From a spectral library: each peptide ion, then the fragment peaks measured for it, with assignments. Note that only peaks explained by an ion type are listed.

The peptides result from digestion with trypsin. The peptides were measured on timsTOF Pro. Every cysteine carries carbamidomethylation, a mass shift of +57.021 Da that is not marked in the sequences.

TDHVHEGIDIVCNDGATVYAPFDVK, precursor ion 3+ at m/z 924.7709
390.105 1 int CND
502.721 3 b9^2+
559.266 9 b10^2+
590.268 1 b5
605.327 16 y5
676.364 11 y6
688.818 5 b12^2+
823.347 1 b15-NH3^2+
831.857 4 b15^2+
839.429 20 y7
889.414 3 b8
938.494 8 y8
967.444 2 b18^2+
1004.444 2 b9
1039.547 12 y9
1117.524 16 b10
1167.603 4 y11
1216.591 10 b11
1490.665 4 b13
1538.676 2 y14-H2O
1556.700 8 y14
1605.691 14 b14
1655.773 3 y15
1662.714 6 b15
1705.756 3 a16
1733.751 22 b16
1817.788 4 b17-NH3
1834.797 14 b17
1915.855 12 b18-H2O
2078.915 2 b19-H2O
2096.936 8 b19
2167.959 12 b20
2527.111 4 b23
2772.286 100 precursor
Confidence: 99%

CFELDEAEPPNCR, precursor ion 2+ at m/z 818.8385
280.109 8 a2
308.103 3 b2
437.147 16 b3
529.218 1 y4-NH3
546.245 4 y4
550.231 8 b4
626.270 5 y5-NH3
643.296 100 y5
647.247 3 b5-H2O
665.254 8 b5
772.338 20 y6
776.285 3 b6-H2O
794.299 9 b6
809.831 5 precursor-H2O^2+
837.340 3 a7
843.377 23 y7
847.323 2 b7-H2O
865.338 8 b7
966.390 4 a8
972.417 9 y8
976.368 2 b8-H2O
994.378 19 b8
1087.445 18 y9
1200.530 10 y10
1329.566 4 y11
1636.674 14 precursor
Confidence: 99%